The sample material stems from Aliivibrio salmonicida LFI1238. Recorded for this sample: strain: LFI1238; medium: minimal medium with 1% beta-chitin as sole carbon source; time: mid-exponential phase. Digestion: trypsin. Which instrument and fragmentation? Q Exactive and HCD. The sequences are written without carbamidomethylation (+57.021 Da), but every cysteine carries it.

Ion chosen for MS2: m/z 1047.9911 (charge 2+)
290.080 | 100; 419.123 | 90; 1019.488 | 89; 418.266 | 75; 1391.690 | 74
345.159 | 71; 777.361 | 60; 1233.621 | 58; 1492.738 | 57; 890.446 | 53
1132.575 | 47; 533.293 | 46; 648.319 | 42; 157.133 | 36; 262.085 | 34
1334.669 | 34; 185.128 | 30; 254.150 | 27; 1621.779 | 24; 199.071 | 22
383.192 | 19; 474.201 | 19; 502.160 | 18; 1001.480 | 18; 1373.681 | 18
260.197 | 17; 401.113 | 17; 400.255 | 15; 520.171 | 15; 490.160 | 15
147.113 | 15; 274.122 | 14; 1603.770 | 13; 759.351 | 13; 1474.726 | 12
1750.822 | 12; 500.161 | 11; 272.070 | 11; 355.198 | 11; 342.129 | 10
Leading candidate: ALCEETGTTIEIEDDGTIK (prob. 99%)
Modified residues: only the fixed ones
Chemical formula: C86H143N21O37S
Calculated monoisotopic mass: 2093.9674 Da
Cleavages seen: 16 of 18
Source protein: Polyribonucleotide nucleotidyltransferase (pnp, B6ENE6)
Location: 579-597
Taxon: Aliivibrio salmonicida
Stretches of unproven order: A1-L2, G16-T17
Marked peaks: 147.113 is y1, 157.133 is a2, 185.128 is b2, 260.197 is y2, 262.085 is int(CE-CO), 272.070 is int(CE-H2O), 274.122 is int(LC), 290.080 is int(CE), 345.159 is b3, 400.255 is y4-H2O, 401.113 is int(CEE-H2O), 418.266 is y4, 419.123 is int(CEE), 474.201 is b4, 520.171 is int(CEET), 533.293 is y5, 648.319 is y6, 759.351 is y7-H2O, 777.361 is y7, 890.446 is y8, 1001.480 is y9-H2O, 1019.488 is y9, 1132.575 is y10, 1233.621 is y11, 1334.669 is y12, 1373.681 is y13-H2O, 1391.690 is y13, 1474.726 is y14-H2O, 1492.738 is y14, 1603.770 is y15-H2O, 1621.779 is y15, 1750.822 is y16